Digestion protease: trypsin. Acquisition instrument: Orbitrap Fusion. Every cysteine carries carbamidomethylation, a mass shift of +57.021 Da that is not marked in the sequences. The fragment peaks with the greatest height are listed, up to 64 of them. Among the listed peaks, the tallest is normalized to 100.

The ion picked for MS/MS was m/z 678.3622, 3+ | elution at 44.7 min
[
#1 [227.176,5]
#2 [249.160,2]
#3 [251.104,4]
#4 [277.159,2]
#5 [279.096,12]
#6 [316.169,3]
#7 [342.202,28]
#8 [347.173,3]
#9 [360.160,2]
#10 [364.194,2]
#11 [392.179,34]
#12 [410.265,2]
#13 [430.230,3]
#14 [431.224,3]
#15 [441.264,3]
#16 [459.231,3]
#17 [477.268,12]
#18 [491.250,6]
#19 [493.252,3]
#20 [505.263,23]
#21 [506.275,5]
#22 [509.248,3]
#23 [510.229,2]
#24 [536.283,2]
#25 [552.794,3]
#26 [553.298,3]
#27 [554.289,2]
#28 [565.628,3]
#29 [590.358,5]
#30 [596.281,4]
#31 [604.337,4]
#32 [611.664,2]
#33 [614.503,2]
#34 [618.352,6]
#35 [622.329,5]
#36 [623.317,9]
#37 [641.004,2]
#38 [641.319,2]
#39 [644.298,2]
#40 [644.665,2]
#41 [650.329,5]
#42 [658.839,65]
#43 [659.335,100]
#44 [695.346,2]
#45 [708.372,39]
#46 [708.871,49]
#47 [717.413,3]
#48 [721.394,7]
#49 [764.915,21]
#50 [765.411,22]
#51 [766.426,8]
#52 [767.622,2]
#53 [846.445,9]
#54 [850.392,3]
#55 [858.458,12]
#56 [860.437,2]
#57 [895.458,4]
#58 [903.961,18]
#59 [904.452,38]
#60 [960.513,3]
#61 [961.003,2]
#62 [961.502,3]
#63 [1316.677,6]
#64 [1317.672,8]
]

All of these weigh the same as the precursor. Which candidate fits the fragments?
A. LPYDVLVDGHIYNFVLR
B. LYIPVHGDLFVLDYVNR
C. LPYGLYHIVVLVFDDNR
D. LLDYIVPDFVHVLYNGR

The peptide is LLDYIVPDFVHVLYNGR (D). How many b and y ions does each candidate match? 1 for A, 3 for B, 2 for C and 17 for D.

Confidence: firm, 99%
Peak labels:
* 509.248 = y4
* 622.329 = y5
* 721.394 = y6
* 858.458 = y7
* 552.794 = y9 2+
* 1316.677 = y11
* 658.839 = y11 2+
* 708.372 = y12 2+
* 764.915 = y13 2+
* 846.445 = y14 2+
* 903.961 = y15 2+
* 960.513 = y16 2+
* 227.176 = b2
* 342.202 = b3
* 505.263 = b4
* 618.352 = b5
* 717.413 = b6
* 650.329 = y11-NH3 2+
* 895.458 = y15-NH3 2+
* 477.268 = a4
* 279.096 = internal DY
* 392.179 = internal LDY
* 491.250 = internal DYIV
* 596.281 = internal PDFVH
* 695.346 = internal PDFVHV
* 553.298 = y9 2+ 13C
* 659.335 = y11 2+ 13C
* 708.871 = y12 2+ 13C
* 765.411 = y13 2+ 13C
* 1317.672 = y11 13C